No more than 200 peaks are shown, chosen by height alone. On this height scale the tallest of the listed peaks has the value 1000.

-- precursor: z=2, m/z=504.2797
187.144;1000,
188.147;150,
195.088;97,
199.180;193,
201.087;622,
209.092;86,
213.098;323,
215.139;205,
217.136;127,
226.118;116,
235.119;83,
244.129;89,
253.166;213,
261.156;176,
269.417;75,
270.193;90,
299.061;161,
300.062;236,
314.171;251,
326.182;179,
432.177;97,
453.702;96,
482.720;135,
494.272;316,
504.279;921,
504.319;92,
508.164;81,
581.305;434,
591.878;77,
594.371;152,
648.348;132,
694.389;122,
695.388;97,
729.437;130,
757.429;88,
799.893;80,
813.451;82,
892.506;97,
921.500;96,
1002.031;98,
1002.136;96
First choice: AEIISPALGH (prob. 0.99)
Modifications: none
Theoretical neutral mass: 1006.5447 Da
Error: +0.1 ppm
Cleavages seen: 6 of 9
From protein: L-cysteine S-thiosulfotransferase subunit SoxA (soxA, Q8KDM7)
Position in protein: 214-223
Measured neutral mass: 1006.545 Da
Cleavage: one end was not made by the enzyme
Peak annotations: 504.279 is p^2 | 201.087 is b2 | 581.305 is y6 | 213.098 is y2 | 494.272 is y5 | 314.171 is b3 | 326.182 is y3 | 694.389 is y7 | 695.388 is y7 13C | 195.088 is y2-18

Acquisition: Sample origin: Chlorobaculum tepidum TLS. Experimental condition: material: whole cell lysate; time: 40 hours post incubation. For digestion, trypsin was used. Fragmentation = HCD.